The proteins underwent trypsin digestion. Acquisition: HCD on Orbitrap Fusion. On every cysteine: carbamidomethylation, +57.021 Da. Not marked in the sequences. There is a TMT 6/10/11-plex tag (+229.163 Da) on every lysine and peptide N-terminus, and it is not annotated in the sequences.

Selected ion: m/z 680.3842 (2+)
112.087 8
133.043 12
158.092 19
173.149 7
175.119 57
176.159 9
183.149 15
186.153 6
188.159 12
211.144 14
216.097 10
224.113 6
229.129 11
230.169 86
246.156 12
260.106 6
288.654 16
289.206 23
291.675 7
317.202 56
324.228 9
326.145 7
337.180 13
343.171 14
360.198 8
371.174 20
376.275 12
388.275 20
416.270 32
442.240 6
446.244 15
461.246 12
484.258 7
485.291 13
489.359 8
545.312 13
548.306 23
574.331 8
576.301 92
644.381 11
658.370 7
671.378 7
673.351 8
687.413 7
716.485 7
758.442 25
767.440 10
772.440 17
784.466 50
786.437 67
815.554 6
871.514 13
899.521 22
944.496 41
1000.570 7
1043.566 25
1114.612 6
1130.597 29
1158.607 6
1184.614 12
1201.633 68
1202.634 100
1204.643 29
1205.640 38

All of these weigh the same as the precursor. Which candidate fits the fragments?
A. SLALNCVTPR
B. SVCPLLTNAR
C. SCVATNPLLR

B

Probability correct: 99%
Marked peaks: {"y1+": 175.119, "y2+": 246.156, "y3+": 360.198, "y4+": 461.246, "y5+": 574.331, "y6+": 687.413, "y7+": 784.466, "y8+": 944.496, "y9+": 1043.566, "b1+": 317.202, "b2+": 416.270, "b3+": 576.301, "b4+": 673.351, "b5+": 786.437, "b6+": 899.521, "b7+": 1000.570, "b8+": 1114.612, "y1-NH3+": 158.092, "y2-NH3+": 229.129, "y3-NH3+": 343.171, "y7-NH3+": 767.440, "a1+": 289.206, "a2+": 388.275, "a3+": 548.306, "a5+": 758.442, "prec-H2O++": 671.378, "int(PL-CO)": 183.149, "int(PL)": 211.144, "int(TN)": 216.097, "int(VC)": 260.106, "int(PLL)": 324.228, "int(CPL)": 371.174, "int(CPLL)": 484.258, "immonium R-NH3": 112.087, "immonium C(cam)": 133.043, "cleaved tag": 230.169}